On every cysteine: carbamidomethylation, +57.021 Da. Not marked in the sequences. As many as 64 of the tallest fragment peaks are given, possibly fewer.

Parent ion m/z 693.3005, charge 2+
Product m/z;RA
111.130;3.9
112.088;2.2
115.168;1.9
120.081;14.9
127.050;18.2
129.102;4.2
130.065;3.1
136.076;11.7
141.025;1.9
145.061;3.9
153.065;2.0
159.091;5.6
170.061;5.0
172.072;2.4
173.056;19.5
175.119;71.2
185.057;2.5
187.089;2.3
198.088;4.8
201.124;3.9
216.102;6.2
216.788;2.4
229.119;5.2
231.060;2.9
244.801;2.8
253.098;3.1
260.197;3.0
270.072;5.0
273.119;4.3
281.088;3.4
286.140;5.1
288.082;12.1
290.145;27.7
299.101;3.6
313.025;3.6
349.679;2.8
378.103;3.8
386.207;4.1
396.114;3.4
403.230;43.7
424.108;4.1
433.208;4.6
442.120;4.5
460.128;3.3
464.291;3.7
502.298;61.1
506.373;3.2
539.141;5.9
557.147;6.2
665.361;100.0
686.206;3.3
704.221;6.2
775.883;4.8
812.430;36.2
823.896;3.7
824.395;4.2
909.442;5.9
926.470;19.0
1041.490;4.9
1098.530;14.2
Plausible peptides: {"GDDGDNFYVIDR": "99%"}
Cleavages seen: 10 of 11
Source protein: cAMP-dependent protein kinase type II-beta regulatory subunit (PRKAR2B, P31323)
Observed mass: 1384.586 Da
Stretches of unproven order: G1-D2
Peak assignments:
112.088 R-NH3 immonium
120.081 F immonium
136.076 Y immonium
145.061 a2
173.056 b2
175.119 y1
201.124 int ID-CO
229.119 int ID
231.060 int DD
270.072 b3-H2O
273.119 y2-NH3
288.082 b3
290.145 y2
386.207 y3-NH3
403.230 y3
442.120 b5-H2O
460.128 b5
502.298 y4
557.147 b6-NH3
665.361 y5
704.221 b7-NH3
812.430 y6
909.442 y7-NH3
926.470 y7
1041.490 y8
1098.530 y9

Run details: This one is from Homo sapiens. Peptides were fragmented with HCD.